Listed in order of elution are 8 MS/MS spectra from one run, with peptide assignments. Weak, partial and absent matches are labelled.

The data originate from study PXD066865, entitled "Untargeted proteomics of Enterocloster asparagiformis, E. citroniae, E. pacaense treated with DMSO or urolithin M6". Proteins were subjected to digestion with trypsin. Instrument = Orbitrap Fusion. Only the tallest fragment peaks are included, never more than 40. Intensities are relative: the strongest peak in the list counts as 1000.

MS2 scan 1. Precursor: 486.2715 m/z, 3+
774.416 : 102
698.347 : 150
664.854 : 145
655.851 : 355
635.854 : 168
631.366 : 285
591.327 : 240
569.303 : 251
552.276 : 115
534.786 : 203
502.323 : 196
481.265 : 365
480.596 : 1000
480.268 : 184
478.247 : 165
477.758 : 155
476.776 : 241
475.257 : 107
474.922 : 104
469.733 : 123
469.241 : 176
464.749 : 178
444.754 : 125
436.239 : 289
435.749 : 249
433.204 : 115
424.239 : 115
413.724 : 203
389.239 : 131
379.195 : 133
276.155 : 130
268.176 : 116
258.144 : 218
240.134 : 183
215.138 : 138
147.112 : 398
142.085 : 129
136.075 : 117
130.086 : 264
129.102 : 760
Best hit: K(cm)RPEEKELLEK (prob. 25%)
Fragment ions: [(129.102, "y1-H2O"), (130.086, "y1-NH3"), (147.112, "y1"), (258.144, "y2-H2O"), (276.155, "y2"), (389.239, "y3"), (413.724, "b6 2+"), (424.239, "y10 3+"), (435.749, "y7-H2O 2+"), (436.239, "y7-NH3 2+"), (444.754, "y7 2+"), (469.241, "b7-H2O 2+"), (469.733, "b7-NH3 2+"), (478.247, "b7 2+"), (480.268, "precursor-H2O 3+"), (480.596, "precursor-NH3 3+"), (502.323, "y4"), (534.786, "b8 2+"), (552.276, "b4-NH3"), (569.303, "b4"), (591.327, "b9 2+"), (631.366, "y5"), (635.854, "y10 2+"), (655.851, "b10 2+"), (698.347, "b5")]

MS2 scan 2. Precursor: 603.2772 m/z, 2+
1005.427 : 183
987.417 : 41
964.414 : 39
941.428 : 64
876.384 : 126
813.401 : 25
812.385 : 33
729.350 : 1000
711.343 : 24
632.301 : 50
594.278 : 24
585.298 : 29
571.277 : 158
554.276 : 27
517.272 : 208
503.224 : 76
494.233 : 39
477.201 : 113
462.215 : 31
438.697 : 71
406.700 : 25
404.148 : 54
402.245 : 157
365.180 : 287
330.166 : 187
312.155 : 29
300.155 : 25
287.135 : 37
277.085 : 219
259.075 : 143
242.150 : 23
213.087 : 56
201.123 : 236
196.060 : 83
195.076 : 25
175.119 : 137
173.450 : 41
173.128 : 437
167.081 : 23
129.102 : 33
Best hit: TVEM(ox)PDN(deam)GAVR (prob. 99%)
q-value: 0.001
Fragment ions: [(173.128, "a2"), (175.119, "y1"), (201.123, "b2"), (213.087, "internal PD"), (259.075, "internal EM(ox)-H2O"), (277.085, "internal EM(ox)"), (312.155, "b3-H2O"), (330.166, "b3"), (365.180, "y7 2+"), (402.245, "y4"), (406.700, "y8-CH4SO 2+"), (438.697, "y8 2+"), (477.201, "b4"), (517.272, "y5"), (571.277, "precursor-CH4SO 2+"), (632.301, "y6"), (711.343, "y7-H2O"), (729.350, "y7"), (812.385, "y8-CH4SO"), (876.384, "y8"), (941.428, "y9-CH4SO"), (987.417, "y9-H2O"), (1005.427, "y9")]

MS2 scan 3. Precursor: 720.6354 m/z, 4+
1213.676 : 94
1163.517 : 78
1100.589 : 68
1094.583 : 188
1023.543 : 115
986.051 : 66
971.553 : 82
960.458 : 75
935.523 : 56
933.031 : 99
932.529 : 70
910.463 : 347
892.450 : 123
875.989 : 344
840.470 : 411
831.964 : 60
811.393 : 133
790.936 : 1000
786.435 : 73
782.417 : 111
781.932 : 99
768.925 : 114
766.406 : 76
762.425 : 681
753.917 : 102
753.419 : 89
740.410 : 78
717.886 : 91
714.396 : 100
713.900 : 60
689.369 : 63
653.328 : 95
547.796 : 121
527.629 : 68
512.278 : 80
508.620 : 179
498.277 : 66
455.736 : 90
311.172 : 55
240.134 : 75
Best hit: EKPQQAEVIAVGPGGVIEGK(ac)EVTM(ox)QVK (prob. 30%) / EKPQQAEVIAVGPGGVIEGKEVTM(ox)QVK(ac) (prob. 5%)
The fragments leave the site open.
Fragment ions, assuming the first: [(240.134, "b2-H2O"), (311.172, "internal VGPG"), (455.736, "b8 2+"), (512.278, "b9 2+"), (547.796, "b10 2+"), (653.328, "internal PQQAEV"), (786.435, "y7-CH4SO"), (811.393, "b7"), (892.450, "b8-H2O"), (910.463, "b8"), (1023.543, "b9"), (1094.583, "b10")]

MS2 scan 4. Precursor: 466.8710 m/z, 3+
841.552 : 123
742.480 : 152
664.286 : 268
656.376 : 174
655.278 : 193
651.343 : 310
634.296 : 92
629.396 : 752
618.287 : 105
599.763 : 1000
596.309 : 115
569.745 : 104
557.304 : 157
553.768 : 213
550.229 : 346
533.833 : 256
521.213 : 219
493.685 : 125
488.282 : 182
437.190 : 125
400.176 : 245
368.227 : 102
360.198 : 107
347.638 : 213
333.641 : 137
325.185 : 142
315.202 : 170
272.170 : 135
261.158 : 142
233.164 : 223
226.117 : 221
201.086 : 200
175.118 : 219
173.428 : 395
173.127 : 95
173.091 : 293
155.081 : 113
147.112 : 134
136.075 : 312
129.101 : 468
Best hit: AEVLNEALC(cm)NAR + a calcium ion in place of two protons (+37.947 Da) (site open) (prob. 40%)
Fragment ions: [(173.091, "a2"), (175.118, "y1"), (201.086, "b2"), (360.198, "y3"), (400.176, "y10 3+"), (493.685, "y8 2+"), (521.213, "y4"), (550.229, "y9 2+"), (599.763, "y10 2+"), (634.296, "y5"), (655.278, "y11-H2O 2+"), (664.286, "y11 2+")]

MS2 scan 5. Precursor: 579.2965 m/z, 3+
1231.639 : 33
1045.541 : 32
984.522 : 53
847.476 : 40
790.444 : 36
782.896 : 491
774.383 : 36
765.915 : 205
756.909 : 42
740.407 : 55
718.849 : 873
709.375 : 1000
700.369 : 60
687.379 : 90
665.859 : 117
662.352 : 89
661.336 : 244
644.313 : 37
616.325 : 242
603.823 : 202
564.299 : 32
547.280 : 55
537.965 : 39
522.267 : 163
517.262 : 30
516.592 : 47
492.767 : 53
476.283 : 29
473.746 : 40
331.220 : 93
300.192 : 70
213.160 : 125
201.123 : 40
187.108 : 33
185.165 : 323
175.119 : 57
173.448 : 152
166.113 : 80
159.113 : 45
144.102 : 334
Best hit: IK(cm)DDLFWVGGTDRR (prob. 50%)
Fragment ions: [(166.113, "y2 2+"), (175.119, "y1"), (300.192, "b2"), (331.220, "y2"), (473.746, "y8 2+"), (547.280, "y9 2+"), (603.823, "y10 2+"), (644.313, "y6-NH3"), (661.336, "y6"), (718.849, "y12 2+")]

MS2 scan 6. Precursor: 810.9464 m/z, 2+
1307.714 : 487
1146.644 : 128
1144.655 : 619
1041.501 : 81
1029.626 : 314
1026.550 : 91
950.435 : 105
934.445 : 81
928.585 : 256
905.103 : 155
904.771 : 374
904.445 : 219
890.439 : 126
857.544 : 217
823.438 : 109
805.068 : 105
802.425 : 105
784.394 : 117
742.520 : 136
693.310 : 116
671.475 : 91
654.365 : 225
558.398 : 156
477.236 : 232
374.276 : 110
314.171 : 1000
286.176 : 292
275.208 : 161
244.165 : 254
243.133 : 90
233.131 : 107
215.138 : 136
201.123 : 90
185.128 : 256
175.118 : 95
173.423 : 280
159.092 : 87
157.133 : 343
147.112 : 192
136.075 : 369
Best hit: (fo)-TALYDTADAIALVKK (prob. 90%)
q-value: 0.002
Taxon: [Clostridium] asparagiforme
Fragment ions: [(136.075, "immonium Y"), (147.112, "y1"), (157.133, "internal AL-CO"), (185.128, "internal AL"), (275.208, "y2"), (286.176, "a3"), (314.171, "b3"), (374.276, "y3"), (477.236, "b4"), (558.398, "y5"), (654.365, "y12 2+"), (671.475, "y6"), (693.310, "b6"), (742.520, "y7"), (802.425, "precursor-NH3 2+"), (857.544, "y8"), (928.585, "y9"), (1029.626, "y10"), (1144.655, "y11"), (1307.714, "y12")]

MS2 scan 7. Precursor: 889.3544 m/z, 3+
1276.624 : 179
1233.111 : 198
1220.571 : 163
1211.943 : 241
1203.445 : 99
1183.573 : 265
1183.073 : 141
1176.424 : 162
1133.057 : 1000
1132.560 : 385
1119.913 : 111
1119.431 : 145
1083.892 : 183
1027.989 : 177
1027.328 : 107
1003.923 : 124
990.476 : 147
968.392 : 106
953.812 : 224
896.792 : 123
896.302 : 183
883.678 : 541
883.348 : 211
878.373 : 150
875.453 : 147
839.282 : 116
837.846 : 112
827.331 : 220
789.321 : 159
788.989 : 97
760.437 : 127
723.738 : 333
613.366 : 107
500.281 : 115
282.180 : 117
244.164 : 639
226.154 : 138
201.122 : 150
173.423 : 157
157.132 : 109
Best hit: ADDNDEANFGPFDTEDDFLANAPK with a calcium ion in place of two protons (+37.947 Da) (unlocalised) (prob. 40%)
Fragment ions: [(226.154, "y2-H2O"), (244.164, "y2"), (500.281, "y5"), (613.366, "y6"), (760.437, "y7"), (788.989, "y21 3+"), (789.321, "y21 3+ iso1"), (827.331, "y22 3+"), (837.846, "y15 2+"), (875.453, "y8"), (883.348, "precursor-H2O 3+"), (883.678, "precursor-NH3 3+"), (968.392, "y17 2+"), (990.476, "y9"), (1003.923, "y18 2+"), (1220.571, "y11")]

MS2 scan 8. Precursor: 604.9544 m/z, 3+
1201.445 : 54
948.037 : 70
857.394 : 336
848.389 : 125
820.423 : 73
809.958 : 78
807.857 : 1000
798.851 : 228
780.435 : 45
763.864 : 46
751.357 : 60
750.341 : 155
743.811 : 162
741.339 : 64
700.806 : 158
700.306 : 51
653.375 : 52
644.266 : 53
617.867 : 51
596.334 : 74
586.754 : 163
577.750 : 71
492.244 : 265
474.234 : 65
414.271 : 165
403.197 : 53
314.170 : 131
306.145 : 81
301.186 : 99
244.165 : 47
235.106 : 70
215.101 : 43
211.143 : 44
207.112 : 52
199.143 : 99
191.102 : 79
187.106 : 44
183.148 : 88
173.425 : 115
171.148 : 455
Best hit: VVDVIDAGWSGFDIGPK plus a calcium ion in place of two protons (+37.947 Da), site not determined (prob. 90%)
Fragment ions: [(171.148, "a2"), (187.106, "internal VD-CO"), (199.143, "b2"), (215.101, "internal VD"), (244.165, "y2"), (301.186, "y3"), (314.170, "b3"), (414.271, "y4"), (644.266, "y12 2+"), (700.806, "y13 2+"), (741.339, "y14-H2O 2+"), (750.341, "b7"), (798.851, "y15-H2O 2+"), (807.857, "y15 2+"), (820.423, "y8"), (848.389, "y16-H2O 2+"), (857.394, "y16 2+")]